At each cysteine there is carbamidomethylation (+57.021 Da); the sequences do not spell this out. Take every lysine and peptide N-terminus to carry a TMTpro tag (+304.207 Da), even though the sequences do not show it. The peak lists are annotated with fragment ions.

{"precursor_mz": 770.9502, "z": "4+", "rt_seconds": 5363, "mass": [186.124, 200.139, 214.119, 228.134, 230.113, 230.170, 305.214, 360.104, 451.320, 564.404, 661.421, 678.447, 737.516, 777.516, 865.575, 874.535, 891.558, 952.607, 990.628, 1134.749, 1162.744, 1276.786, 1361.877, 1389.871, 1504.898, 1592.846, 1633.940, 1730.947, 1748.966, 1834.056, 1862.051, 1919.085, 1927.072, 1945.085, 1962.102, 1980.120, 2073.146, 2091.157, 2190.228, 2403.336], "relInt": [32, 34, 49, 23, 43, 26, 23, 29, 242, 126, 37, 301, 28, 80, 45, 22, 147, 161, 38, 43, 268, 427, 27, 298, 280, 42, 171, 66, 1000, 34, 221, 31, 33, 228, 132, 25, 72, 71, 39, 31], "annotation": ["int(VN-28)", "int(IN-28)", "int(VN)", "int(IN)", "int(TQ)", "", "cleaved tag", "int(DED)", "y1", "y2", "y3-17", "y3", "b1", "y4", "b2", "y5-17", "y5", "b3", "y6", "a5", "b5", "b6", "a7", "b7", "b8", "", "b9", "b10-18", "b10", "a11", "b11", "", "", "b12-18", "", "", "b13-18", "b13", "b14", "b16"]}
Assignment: KQSPINIDEDLTQVNVNLK 99%
Modifications: only the fixed ones; Molecular formula: C117[13C]21H233N29[15N]6O42; Calculated monoisotopic mass: 3079.7699 Da; Mass error: +0.6 ppm; Cleavages seen: 16 of 18; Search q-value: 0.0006; Source protein: Receptor-type tyrosine-protein phosphatase zeta (Ptprz1, Q62656); Organism: Rattus norvegicus; Precursor neutral mass: 3079.772 Da; Termini: one end was not made by the enzyme; Stretches of unproven order: P4-I5, T12-Q13

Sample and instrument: The sample originates from Rattus norvegicus. Conditions of this sample: material: hippocampus; time: young adult (8 weeks old at start); tmt mix: ethanol gavage and water gavage rats; fraction: 6. Digest: trypsin. Measurements were performed with Q Exactive HF as the instrument.